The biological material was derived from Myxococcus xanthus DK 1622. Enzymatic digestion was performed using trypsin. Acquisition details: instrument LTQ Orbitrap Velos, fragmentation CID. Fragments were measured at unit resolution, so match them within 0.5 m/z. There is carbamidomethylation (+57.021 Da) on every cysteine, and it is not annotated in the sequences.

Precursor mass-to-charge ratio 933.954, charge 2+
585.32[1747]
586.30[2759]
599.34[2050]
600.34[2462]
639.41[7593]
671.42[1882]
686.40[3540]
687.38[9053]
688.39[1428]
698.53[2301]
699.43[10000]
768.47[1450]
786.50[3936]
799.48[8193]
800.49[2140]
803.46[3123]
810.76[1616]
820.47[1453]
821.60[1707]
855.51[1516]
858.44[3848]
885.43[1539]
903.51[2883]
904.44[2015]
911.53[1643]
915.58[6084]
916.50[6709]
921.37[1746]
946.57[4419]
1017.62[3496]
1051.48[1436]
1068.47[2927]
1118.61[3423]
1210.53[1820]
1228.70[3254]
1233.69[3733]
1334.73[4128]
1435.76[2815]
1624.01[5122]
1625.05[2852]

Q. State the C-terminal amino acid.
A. Lysine, K.

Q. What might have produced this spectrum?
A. FVNATTDTAFCPANLPK
Confidence in the match: 0.99

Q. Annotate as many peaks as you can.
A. 639.41: y6; 799.48: y7; 800.49: y7 M+1; 903.51: b9-18; 921.37: b9; 946.57: y8; 1017.62: y9; 1051.48: b10-17; 1068.47: b10; 1118.61: y10; 1210.53: b11-18; 1228.70: b11; 1233.69: y11; 1334.73: y12; 1435.76: y13